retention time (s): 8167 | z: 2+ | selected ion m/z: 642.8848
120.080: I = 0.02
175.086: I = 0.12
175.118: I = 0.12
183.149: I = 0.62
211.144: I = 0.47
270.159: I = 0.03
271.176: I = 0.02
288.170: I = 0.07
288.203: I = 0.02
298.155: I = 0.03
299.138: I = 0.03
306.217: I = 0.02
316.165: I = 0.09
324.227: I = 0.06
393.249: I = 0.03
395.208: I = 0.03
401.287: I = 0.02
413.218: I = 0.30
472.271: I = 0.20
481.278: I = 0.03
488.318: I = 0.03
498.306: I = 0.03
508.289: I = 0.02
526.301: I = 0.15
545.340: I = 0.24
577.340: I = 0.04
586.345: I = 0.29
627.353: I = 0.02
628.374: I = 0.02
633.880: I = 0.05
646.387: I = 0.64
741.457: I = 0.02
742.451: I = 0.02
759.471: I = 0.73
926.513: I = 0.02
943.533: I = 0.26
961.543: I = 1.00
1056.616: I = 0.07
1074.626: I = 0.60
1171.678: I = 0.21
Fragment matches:
ion	m/z
y1 +R	175.118
y2 +L	288.203
y3 +L	401.287
y4 +S	488.318
y5 +G	545.340
y6 +T	646.387
y7 +L	759.471
y8 +W[+15.9949]	961.543
y8²⁺	481.278
y9 +L	1074.626
y10 +P	1171.678
y10²⁺	586.345
b2 +IP	211.144
b3 +L	324.227
b4 +W[+15.9949]	526.301
y2-NH3	271.176
y6-H2O	628.374
y7-H2O	741.457
y7-NH3	742.451
y8-H2O	943.533
y8-H2O²⁺	472.271
y9-H2O	1056.616
y10-H2O²⁺	577.340
b3-H2O	306.217
b4-H2O	508.289
a2	183.149
a4	498.306
p-H2O²⁺	633.880
int LW[+15.9949]-CO	288.170
int LW[+15.9949]	316.165
int PLW[+15.9949]	413.218
int PLW[+15.9949]LT	627.353
Peptide matches:
  IPLW[+15.9949]LTGSLLR (0.90)
Mods: oxidation on W4
Monoisotopic mass: 1283.7602 Da
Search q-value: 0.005
Protein: Retinoid isomerohydrolase (RPE65, Q16518)
Location: 34-44
Protein's organism: Homo sapiens
Observed mass: 1283.755 Da

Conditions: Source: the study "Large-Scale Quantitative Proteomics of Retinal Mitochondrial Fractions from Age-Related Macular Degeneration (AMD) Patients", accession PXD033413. The sample was taken from Homo sapiens. Protein cleavage by trypsin. Spectrometer: Orbitrap Fusion Lumos.